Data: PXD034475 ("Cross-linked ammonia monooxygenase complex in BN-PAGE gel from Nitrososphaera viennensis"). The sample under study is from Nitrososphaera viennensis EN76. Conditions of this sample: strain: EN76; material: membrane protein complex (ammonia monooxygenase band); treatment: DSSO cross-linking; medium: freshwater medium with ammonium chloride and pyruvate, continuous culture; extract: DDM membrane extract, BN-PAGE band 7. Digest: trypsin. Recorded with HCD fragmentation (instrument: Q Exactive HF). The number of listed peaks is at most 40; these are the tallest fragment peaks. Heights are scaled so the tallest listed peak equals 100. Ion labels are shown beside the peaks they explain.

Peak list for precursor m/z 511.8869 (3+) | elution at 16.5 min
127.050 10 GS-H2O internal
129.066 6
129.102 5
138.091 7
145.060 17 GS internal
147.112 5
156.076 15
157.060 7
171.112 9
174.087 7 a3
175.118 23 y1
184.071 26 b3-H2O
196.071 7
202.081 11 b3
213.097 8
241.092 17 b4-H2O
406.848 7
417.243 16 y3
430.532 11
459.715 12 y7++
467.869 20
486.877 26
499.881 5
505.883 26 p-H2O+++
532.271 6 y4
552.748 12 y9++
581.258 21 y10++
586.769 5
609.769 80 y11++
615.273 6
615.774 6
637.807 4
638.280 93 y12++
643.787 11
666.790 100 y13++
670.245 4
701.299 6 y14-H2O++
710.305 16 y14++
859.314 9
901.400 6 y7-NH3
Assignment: GGSGGGGGES[Formyl]RDDIER 0.85 / another sequence or form 0.15
Mods: formylation on S10 | Formula: C57H92N22O28 | Mass error: -4.1 ppm | Intensity explained: 73% | Cleavages seen: 10 of 15 | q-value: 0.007 | Organism: Nitrososphaera viennensis | Neutral mass: 1532.639 Da